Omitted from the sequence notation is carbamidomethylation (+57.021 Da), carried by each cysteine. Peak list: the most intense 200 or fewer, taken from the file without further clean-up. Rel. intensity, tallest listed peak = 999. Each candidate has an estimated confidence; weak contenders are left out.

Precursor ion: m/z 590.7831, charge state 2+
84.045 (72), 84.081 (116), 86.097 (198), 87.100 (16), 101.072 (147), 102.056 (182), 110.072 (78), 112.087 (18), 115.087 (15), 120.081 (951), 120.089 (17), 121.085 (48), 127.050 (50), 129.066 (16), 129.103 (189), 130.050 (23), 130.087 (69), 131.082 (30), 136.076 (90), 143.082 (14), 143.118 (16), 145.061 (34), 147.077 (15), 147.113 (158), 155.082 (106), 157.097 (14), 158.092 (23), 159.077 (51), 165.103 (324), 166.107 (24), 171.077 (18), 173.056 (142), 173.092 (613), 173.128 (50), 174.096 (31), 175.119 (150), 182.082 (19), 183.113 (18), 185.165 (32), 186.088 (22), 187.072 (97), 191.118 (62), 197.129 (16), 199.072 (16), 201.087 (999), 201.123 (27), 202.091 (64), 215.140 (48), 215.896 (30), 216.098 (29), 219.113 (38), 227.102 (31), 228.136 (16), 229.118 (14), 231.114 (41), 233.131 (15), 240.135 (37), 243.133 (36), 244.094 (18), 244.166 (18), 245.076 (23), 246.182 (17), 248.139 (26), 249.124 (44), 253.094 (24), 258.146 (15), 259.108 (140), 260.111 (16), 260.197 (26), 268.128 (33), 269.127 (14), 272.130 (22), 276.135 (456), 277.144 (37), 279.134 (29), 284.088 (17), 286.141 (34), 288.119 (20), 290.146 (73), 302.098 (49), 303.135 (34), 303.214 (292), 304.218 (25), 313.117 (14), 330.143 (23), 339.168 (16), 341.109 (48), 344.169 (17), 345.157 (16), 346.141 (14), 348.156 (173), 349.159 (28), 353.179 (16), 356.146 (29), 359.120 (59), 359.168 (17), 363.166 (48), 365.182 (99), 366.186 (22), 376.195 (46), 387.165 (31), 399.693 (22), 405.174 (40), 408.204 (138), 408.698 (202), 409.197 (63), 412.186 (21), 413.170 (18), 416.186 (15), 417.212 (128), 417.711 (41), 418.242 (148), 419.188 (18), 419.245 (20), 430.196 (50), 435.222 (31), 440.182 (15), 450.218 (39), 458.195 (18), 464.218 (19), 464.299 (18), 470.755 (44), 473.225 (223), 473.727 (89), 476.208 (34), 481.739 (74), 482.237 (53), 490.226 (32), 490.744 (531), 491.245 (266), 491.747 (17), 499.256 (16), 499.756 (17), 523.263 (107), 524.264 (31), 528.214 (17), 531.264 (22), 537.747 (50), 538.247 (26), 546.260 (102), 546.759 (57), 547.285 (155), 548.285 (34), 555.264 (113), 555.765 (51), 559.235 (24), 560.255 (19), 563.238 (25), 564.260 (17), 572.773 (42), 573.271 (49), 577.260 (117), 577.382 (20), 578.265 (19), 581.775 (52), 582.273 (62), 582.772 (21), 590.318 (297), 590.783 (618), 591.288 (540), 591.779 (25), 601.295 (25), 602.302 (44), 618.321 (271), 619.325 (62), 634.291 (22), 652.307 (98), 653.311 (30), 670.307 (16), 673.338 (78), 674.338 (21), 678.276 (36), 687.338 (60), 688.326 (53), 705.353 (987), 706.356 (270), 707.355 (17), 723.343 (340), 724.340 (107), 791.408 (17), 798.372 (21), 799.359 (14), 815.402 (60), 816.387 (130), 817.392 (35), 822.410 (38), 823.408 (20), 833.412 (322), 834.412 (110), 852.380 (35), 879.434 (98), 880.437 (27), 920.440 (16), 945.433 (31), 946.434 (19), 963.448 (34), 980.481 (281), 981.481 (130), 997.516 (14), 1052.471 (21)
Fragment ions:
y1 147.11
y2 303.21
y3 418.24
y4 547.29
y5 618.32
y6 705.35
y6 2+ 353.18
y7 833.41
y7 2+ 417.21
y8 980.48
y8 2+ 490.74
y9 2+ 555.26
b2 201.09
b3 348.16
y1-H2O 129.10
y1-NH3 130.09
y5-NH3 601.30
y6-H2O 687.34
y6-NH3 688.33
y7-H2O 815.40
y7-NH3 816.39
y7-H2O 2+ 408.20
y7-NH3 2+ 408.70
y8-NH3 963.45
y8-H2O 2+ 481.74
y9-H2O 2+ 546.26
b3-H2O 330.14
a2 173.09
precursor-H2O 2+ 581.78
precursor-NH3 2+ 582.27
precursor 2+ 590.78
int SA-CO 131.08
int SA 159.08
int QS 216.10
int ED 245.08
int FQ-CO 248.14
int FQ 276.14
int SAE 288.12
int FQS-H2O 345.16
int FQS 363.17
int EFQ-H2O 387.17
int EFQ 405.17
immonium E-H2O 84.05
immonium K-NH3 84.08
immonium Q 101.07
immonium E 102.06
immonium R-NH3 112.09
immonium F 120.08
immonium F isotope 121.09
a2 isotope 174.10
b2 isotope 202.09
y2 isotope 304.22
b3 isotope 349.16
y7-NH3 2+ isotope 409.20
y7 2+ isotope 417.71
y3 isotope 419.25
y8-H2O 2+ isotope 482.24
y8 2+ isotope 491.25
y8 2+ 2nd isotope 491.75
y9-H2O 2+ isotope 546.76
y4 isotope 548.29
y9 2+ isotope 555.77
precursor-NH3 2+ isotope 582.77
precursor 2+ isotope 591.29
y5 isotope 619.33
y6 isotope 706.36
y6 2nd isotope 707.36
y7-NH3 isotope 817.39
y7 isotope 834.41
y8 isotope 981.48
Proposed peptide: AEFQSAEDRK - 99%
Mods: none | Formula: C49H77N15O19 | Calculated monoisotopic mass: 1179.5520 Da | Precursor mass error: -0.3 ppm | Share of listed intensity explained: 66% | Taxon: Ectocarpus siliculosus | Termini: one end was not made by the enzyme

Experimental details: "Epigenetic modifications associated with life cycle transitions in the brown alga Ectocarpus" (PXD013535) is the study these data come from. organism=Ectocarpus siliculosus. The sample: strain: Ec32; material: histones from isolated nuclei; extract: acid-extracted histones, SDS-PAGE gel band, protease digest. Digestion was done with trypsin. Spectra were acquired by HCD fragmentation; the instrument was Q Exactive HF-X.